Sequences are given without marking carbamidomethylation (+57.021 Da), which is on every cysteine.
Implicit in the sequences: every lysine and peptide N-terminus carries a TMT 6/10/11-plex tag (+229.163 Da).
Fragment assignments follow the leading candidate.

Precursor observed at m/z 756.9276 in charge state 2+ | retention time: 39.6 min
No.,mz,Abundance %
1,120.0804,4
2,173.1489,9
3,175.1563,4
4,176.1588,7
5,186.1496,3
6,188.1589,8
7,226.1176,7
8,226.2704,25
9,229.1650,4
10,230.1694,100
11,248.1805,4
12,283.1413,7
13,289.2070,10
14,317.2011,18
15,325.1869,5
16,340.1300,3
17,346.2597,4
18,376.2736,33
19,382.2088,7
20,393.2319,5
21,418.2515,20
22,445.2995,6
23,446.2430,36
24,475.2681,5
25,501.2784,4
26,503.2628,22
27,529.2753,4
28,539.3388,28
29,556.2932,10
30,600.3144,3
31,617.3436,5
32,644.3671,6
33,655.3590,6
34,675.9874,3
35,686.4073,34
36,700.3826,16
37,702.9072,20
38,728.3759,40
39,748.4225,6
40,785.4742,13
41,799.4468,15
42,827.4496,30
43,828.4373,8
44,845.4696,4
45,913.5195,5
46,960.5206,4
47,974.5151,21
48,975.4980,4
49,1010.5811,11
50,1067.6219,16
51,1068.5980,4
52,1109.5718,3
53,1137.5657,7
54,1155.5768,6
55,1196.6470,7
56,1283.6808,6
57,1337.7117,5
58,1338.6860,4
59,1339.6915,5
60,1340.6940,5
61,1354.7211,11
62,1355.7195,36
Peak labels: 376.2736 y1 | 539.3388 y2 | 686.4073 y3 | 785.4742 y4 | 913.5195 y5 | 1010.5811 y6 | 1067.6219 y7 | 1196.6470 y8 | 317.2011 b1 | 446.2430 b2 | 503.2628 b3 | 600.3144 b4 | 728.3759 b5 | 827.4496 b6 | 974.5151 b7 | 1137.5657 b8 | 289.2070 a1 | 418.2515 a2 | 475.2681 a3 | 700.3826 a5 | 799.4468 a6 | 1109.5718 a8 | 748.4225 parent-NH3++ | 226.1176 internal PQ | 283.1413 internal GPQ | 325.1869 internal PQV | 382.2088 internal GPQV | 120.0804 Imm-F | 230.1694 intact tag
Call: SEGPQVFYK
Certainty: firm
Also possible: none found
PTMs: only the fixed ones
Formula: C65[13C]8H111N13[15N]2O19
Mass error: +1.1 ppm
Explained intensity: 69%
Bond coverage: 8 of 8
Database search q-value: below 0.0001
Order taken from the database: none

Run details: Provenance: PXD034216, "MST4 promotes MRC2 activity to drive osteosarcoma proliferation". Organism(s): Homo sapiens. Conditions of this sample: strain: SaOS-2; material: osteosarcoma cells; tmt mix: MST4 overexpression and empty vector control, three replicates each. Enzyme used for proteolysis: trypsin. The instrument in this experiment was Orbitrap Fusion; ions were fragmented by HCD.